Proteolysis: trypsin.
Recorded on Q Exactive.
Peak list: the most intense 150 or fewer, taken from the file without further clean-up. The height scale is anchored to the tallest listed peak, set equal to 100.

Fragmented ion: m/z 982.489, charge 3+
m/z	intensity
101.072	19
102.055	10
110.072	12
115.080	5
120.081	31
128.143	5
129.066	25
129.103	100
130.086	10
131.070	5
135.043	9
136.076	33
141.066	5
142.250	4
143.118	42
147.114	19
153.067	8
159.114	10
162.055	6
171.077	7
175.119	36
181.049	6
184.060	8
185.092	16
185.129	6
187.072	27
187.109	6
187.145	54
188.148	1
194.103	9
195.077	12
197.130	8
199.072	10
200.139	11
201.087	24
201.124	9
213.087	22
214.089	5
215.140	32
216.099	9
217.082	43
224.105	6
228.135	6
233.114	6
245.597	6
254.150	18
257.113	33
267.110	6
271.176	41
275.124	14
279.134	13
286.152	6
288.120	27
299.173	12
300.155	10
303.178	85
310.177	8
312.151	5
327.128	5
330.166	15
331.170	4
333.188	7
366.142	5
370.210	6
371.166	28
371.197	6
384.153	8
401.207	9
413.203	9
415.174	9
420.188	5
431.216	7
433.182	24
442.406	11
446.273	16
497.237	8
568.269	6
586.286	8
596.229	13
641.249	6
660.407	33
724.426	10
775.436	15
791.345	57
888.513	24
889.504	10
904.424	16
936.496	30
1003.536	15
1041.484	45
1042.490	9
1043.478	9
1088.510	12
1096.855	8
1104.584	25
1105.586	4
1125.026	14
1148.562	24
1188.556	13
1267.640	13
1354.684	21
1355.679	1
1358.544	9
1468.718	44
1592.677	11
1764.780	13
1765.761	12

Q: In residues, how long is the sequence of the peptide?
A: 28 residues in total.

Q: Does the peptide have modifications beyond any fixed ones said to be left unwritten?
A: The answer is no.

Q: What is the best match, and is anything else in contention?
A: AGGITDAIAFSESEKNSYTDIDTILSAR
ID confidence: very high, 99%
Alternative assignments: none in contention

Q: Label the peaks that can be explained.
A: a2 (101.07), immonium E (102.06), immonium F (120.08), b2 (129.07), immonium Y (136.08), y1 (175.12), internal GGI (228.14), y5-H2O^2+ (271.18), internal TDA (288.12), b4 (299.17), internal DAI (300.16), internal ITD (330.17), internal ITD isotope (331.17), y3 (333.19), y4 (446.27), b6-H2O (497.24), b7-H2O (568.27), b7 (586.29), y6 (660.41), y7 (775.44), y8 (888.51), y9 (1003.54), y19^2+ (1088.51), y10 (1104.58), y10 isotope (1105.59), y11 (1267.64), y12 (1354.68), y12 isotope (1355.68), y13 (1468.72)

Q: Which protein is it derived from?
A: Gamma-glutamyl phosphate reductase (proA, A0A0B7GY54, Treponema phagedenis), residues 165 to 192.